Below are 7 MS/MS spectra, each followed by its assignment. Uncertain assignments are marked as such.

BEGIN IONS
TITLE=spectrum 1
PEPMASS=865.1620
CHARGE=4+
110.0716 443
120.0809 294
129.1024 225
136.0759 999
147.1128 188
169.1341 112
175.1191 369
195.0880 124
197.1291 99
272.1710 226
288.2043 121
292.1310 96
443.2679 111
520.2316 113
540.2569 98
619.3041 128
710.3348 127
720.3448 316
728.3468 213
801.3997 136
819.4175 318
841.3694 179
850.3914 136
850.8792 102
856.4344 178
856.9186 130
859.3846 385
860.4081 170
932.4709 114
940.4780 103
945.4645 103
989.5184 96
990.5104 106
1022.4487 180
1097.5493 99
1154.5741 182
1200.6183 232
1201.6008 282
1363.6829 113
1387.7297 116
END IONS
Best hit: HGMTLTSMYQNSNIQ(+0.98)IHHYPNGIVTVNC(+57.02)AR
Assignment confidence: 45%
Also possible: HGMTLTSMYQNSN(+0.98)IQIHHYPNGIVTVNC(+57.02)AR 25%; HGMTLTSMYQNSNIQIHHYPN(+0.98)GIVTVNC(+57.02)AR 20%
What each peak is for the first candidate: 175.1191: y1 +R | 520.2316: y4 +NC(+57.02)A | 619.3041: y5 +V | 720.3448: y6 +T | 819.4175: y7 +V | 989.5184: y9 +GI | 1200.6183: y11 +PN | 1363.6829: y12 +Y | 940.4780: y16++ | 1097.5493: y19++ +SNI | 1154.5741: y20++ +N | 195.0880: b2 +HG | 540.2569: b5 +MTL | 728.3468: b7 +TS | 859.3846: b8 +M | 1022.4487: b9 +Y | 801.3997: y7-H2O | 710.3348: b7-H2O | 841.3694: b8-H2O | 292.1310: internal YQ | 110.0716: H immonium | 136.0759: Y immonium

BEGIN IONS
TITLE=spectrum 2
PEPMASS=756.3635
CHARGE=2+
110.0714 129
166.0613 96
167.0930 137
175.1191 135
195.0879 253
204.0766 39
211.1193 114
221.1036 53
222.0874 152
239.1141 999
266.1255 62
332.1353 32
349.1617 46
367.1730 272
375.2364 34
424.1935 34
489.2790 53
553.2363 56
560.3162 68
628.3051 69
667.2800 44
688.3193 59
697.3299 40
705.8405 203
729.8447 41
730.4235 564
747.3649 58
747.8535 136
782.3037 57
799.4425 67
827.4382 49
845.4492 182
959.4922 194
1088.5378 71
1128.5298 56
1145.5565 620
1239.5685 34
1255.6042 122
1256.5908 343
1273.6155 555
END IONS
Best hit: THQGENN(+0.98)GLANSIR
Assignment confidence: 99%
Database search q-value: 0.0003
What each peak is: 175.1191: y1 +R | 375.2364: y3 +SI | 489.2790: y4 +N | 560.3162: y5 +A | 730.4235: y7 +GL | 845.4492: y8 +N(+0.98) | 959.4922: y9 +N | 1088.5378: y10 +E | 1145.5565: y11 +G | 1273.6155: y12 +Q | 705.8405: y13++ +H | 239.1141: b2 +TH | 367.1730: b3 +Q | 424.1935: b4 +G | 553.2363: b5 +E | 667.2800: b6 +N | 782.3037: b7 +N(+0.98) | 827.4382: y8-H2O | 1128.5298: y11-NH3 | 1255.6042: y12-H2O | 1256.5908: y12-NH3 | 628.3051: y12-H2O++ | 697.3299: y13-NH3++ | 221.1036: b2-H2O | 349.1617: b3-H2O | 211.1193: a2 | 747.3649: p-H2O++ | 747.8535: p-NH3++ | 266.1255: internal HQ | 110.0714: H immonium

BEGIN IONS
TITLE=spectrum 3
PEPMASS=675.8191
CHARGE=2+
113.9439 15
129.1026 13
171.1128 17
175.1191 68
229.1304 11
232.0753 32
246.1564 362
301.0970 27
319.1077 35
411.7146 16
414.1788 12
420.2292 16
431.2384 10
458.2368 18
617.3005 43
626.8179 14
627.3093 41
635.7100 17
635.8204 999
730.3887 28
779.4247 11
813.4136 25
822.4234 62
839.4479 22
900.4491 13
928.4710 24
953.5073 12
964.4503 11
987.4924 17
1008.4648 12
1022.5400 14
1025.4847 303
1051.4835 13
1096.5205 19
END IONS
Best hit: LGQ(+0.98)SSM(+15.99)LGEQGAR
Assignment confidence: 95%
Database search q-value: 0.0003
What each peak is: 175.1191: y1 +R | 246.1564: y2 +A | 431.2384: y4 +QG | 617.3005: y6 +GE | 730.3887: y7 +L | 964.4503: y9 +SM(+15.99) | 1051.4835: y10 +S | 171.1128: b2 +LG | 229.1304: y2-NH3 | 900.4491: y9-CH4SO | 987.4924: y10-CH4SO

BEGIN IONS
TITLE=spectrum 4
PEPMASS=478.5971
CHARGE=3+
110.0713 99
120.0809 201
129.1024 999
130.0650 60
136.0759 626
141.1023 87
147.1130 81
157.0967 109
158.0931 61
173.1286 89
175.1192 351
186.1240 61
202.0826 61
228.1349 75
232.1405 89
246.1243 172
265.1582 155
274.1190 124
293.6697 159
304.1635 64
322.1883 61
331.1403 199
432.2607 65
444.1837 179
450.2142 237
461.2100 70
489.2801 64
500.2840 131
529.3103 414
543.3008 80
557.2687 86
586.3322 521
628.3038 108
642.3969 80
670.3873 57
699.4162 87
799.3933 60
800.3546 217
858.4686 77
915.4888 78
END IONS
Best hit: YK(+57.02)LNSELPKER
Assignment confidence: 65%
Also possible: YKLNSELPK(+57.02)ER 10%; anything else 25%
What each peak is for the first candidate: 175.1192: y1 +R | 304.1635: y2 +E | 432.2607: y3 +K | 529.3103: y4 +P | 265.1582: y4++ | 642.3969: y5 +L | 858.4686: y7 +SE | 543.3008: y9++ +LN | 158.0931: y1-NH3 | 500.2840: internal K(+57.02)LNS | 136.0759: Y immonium

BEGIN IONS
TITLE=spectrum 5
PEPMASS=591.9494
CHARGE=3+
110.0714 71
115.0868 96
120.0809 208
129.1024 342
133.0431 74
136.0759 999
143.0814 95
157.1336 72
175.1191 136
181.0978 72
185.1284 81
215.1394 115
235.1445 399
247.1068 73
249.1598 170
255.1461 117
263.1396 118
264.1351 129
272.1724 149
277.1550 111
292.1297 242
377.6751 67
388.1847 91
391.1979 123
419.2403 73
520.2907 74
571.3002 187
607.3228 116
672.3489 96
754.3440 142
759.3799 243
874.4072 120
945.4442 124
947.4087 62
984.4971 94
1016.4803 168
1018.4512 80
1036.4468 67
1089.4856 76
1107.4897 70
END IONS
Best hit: VYQYLAADC(+57.02)T(-18.01)STFPR
Assignment confidence: 65%
Also possible: VYQYLAAD(-18.01)C(+57.02)TSTFPR 20%; VYQYLAADC(+57.02)TS(-18.01)TFPR 5%
What each peak is for the first candidate: 175.1191: y1 +R | 272.1724: y2 +P | 419.2403: y3 +F | 520.2907: y4 +T | 607.3228: y5 +S | 1036.4468: y9 | 1107.4897: y10 +A | 263.1396: b2 +VY | 391.1979: b3 +Q | 255.1461: y2-NH3 | 672.3489: y6-H2O | 947.4087: y8-H2O | 1018.4512: y9-H2O | 1089.4856: y10-H2O | 235.1445: a2 | 115.0868: internal AA-CO | 143.0814: internal AA | 157.1336: internal LA-CO | 185.1284: internal LA | 249.1598: internal YL-CO | 264.1351: internal YQ-CO | 277.1550: internal YL | 292.1297: internal YQ | 120.0809: F immonium | 133.0431: C(cam) immonium | 136.0759: Y immonium

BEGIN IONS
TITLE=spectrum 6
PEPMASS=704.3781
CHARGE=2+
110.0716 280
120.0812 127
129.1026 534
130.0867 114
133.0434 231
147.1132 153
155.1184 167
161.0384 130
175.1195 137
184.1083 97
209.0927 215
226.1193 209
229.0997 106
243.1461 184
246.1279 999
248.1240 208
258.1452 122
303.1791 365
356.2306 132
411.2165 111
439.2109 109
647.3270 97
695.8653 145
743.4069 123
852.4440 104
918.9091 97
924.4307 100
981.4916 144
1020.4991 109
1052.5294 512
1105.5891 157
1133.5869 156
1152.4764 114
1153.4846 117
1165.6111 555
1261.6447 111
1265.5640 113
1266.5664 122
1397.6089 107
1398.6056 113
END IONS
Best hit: NKLAELEEALQK and a sodium ion in place of a proton (+21.982 Da), position not fixed by the fragments
Assignment confidence: 90%
What each peak is: 147.1132: y1 +K | 852.4440: y7 | 981.4916: y8 +E | 1052.5294: y9 +A | 1165.6111: y10 +L | 243.1461: b2 +NK | 356.2306: b3 +L | 1020.4991: b9 | 1133.5869: b10 +L | 1261.6447: b11 +Q | 129.1026: y1-H2O | 130.0867: y1-NH3 | 258.1452: y2-NH3 | 226.1193: b2-NH3 | 1105.5891: a10 | 695.8653: p-NH3++

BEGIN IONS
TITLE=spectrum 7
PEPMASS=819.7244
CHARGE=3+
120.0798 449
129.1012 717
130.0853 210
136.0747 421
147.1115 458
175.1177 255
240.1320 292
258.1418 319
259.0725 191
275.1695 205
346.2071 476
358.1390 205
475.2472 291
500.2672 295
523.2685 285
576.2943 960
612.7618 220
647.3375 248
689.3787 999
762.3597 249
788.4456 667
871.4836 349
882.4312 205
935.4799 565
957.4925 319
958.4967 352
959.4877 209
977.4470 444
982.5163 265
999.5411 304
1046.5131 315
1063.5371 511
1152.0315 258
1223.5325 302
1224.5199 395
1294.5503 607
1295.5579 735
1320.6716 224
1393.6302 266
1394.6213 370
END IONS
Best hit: KELEFDTNMDAVQM(+15.99)VITEAQK picked at isotope +1
Assignment confidence: 85%
Also possible: anything else 15%
What each peak is: 147.1115: y1 +K | 275.1695: y2 +Q | 346.2071: y3 +A | 475.2472: y4 +E | 576.2943: y5 +T | 689.3787: y6 +I | 788.4456: y7 +V | 935.4799: y8 +M(+15.99) | 1063.5371: y9 +Q | 258.1418: b2 +KE | 500.2672: b4 +LE | 647.3375: b5 +F | 762.3597: b6 +D | 977.4470: b8 +TN | 1294.5503: b11 +MDA | 1393.6302: b12 +V | 129.1012: y1-H2O | 130.0853: y1-NH3 | 871.4836: y8-CH4SO | 999.5411: y9-CH4SO | 1046.5131: y9-NH3 | 523.2685: y9-H2O++ | 240.1320: b2-H2O | 120.0798: F immonium | 1295.5579: b11 M+1

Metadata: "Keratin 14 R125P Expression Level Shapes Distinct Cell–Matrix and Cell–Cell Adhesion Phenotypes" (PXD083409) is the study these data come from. Sampled organism(s): Homo sapiens. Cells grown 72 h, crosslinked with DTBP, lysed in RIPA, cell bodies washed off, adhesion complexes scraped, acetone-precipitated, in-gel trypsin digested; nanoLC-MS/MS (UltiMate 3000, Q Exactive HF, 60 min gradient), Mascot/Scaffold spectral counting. Digestion protease: trypsin. Acquisition instrument: Q Exactive HF.